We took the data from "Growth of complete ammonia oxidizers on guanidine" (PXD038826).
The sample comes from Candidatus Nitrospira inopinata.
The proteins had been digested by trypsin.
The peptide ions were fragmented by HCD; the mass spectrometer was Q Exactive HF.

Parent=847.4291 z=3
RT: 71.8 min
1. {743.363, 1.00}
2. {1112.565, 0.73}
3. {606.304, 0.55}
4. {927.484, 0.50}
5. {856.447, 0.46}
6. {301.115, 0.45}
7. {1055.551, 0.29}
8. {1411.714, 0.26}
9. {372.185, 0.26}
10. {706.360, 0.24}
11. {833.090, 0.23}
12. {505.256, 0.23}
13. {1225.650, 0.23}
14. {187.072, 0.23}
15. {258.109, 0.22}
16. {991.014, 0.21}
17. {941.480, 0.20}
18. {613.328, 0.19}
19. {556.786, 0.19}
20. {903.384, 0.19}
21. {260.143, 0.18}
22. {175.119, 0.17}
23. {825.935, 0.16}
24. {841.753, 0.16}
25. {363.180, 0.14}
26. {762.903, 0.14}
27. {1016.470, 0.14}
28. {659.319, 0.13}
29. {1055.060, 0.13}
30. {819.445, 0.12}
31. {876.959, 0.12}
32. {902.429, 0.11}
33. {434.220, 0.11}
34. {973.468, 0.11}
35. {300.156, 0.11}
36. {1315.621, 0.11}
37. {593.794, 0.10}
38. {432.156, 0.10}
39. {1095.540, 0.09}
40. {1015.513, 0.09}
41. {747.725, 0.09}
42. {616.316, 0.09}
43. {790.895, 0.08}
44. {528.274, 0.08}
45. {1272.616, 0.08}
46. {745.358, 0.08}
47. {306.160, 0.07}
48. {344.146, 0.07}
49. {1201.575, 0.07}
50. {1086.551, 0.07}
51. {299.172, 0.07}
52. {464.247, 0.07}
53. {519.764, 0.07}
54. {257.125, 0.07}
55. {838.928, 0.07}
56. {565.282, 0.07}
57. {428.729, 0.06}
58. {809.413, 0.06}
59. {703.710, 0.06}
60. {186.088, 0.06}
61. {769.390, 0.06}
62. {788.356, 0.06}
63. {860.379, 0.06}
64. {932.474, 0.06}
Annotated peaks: 743.363 y6, 1112.565 y10, 606.304 y5, 927.484 y8, 856.447 y7, 301.115 b3, 1055.551 y9, 1411.714 y13, 372.185 y6^2, 706.360 y13^2, 505.256 y4, 1225.650 y11, 187.072 GE internal, 991.014 y18^2, 941.480 y17^2, 613.328 y11^2, 556.786 y10^2, 903.384 b8, 260.143 MK internal, 175.119 y1, 841.753 parent-17^3, 363.180 y6-18^2, 762.903 y14^2, 1016.470 b9, 659.319 b6, 1055.060 y19^2, 819.445 y15^2, 876.959 y16^2, 434.220 y3, 300.156 LGE internal, 1315.621 b12, 593.794 b11^2, 432.156 b4, 1095.540 y10-17, 528.274 y9^2, 306.160 y2, 344.146 VED internal, 299.172 LGQ internal, 464.247 y8^2, 519.764 y9-17^2, 257.125 GQA internal, 565.282 b10^2, 428.729 y7^2, 809.413 y22^3, 186.088 GQ internal, 788.356 b7, 932.474 y17-18^2
Likeliest peptide: (+43.01)-AGEMKVEDLLGELGQAIHTAQMR
Match confidence: fairly high, 90%
PTMs: carbamylation on the N-terminus; Chemical formula: C106H178N32O36S2; Share of listed intensity explained: 84%; Source protein: Uncharacterized protein (NITINOP_2019, A0A0S4KT89); Position in protein: 2-24; Protein's organism: Candidatus Nitrospira; Residues whose order the peaks leave open: G2-E3